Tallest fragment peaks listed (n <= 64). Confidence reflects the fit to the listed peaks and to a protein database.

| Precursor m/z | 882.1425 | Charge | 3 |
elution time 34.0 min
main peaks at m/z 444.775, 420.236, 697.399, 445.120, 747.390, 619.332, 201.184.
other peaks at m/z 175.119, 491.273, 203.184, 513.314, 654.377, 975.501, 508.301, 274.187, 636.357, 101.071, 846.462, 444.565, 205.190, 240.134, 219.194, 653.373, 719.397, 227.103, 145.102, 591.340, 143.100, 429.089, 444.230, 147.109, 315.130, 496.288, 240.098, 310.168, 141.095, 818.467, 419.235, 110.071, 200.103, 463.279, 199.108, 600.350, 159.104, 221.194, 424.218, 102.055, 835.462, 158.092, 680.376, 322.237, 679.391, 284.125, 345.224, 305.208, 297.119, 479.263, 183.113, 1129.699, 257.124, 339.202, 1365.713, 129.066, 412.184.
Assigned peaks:
175.119,y(1)
274.187,y(2)
345.224,y(3)
513.314,y(5)
600.350,y(6)
697.399,y(7)
1129.699,y(8)
835.462,y(13)++
420.236,b(1)
491.273,b(2)
619.332,b(3)
747.390,b(4)
846.462,b(5)
975.501,b(6)
158.092,y(1)-NH3
496.288,y(5)-NH3
679.391,y(7)-H2O
680.376,y(7)-NH3
463.279,a(2)
591.340,a(3)
719.397,a(4)
818.467,a(5)
199.108,int EP-CO
200.103,int AQ
227.103,int EP
240.134,int PAA
257.124,int QQ
284.125,int PEG
297.119,int EGQ-H2O
315.130,int EGQ
339.202,int PAAV
412.184,int PEGQ
424.218,int PSPAA
101.071,imm(Q)
102.055,imm(E)
305.208,intact tag
Candidate peptides:
  (itraq8)-DAQQVEPEGQEK(itraq8)PSPAAVR (99%)
Chemical formula: C99[13C]14H186N32[15N]2O38
Error: -0.8 ppm
Matched intensity: 53%
Backbone bonds with an ion: 13 of 18
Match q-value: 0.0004
From protein: Proline-rich coiled-coil 2C (Prrc2c, A0ABK0LXS5)
Location: 2094-2112
Residues the ladder does not order: P7-E11, P15-A16

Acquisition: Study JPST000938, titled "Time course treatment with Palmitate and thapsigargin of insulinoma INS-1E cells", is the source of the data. The analysed material came from Rattus rattus. Experimental condition: material: INS-1E insulinoma cells; strain: INS-1E. The protease used was trypsin. Recorded with HCD fragmentation (instrument: LTQ Orbitrap Velos).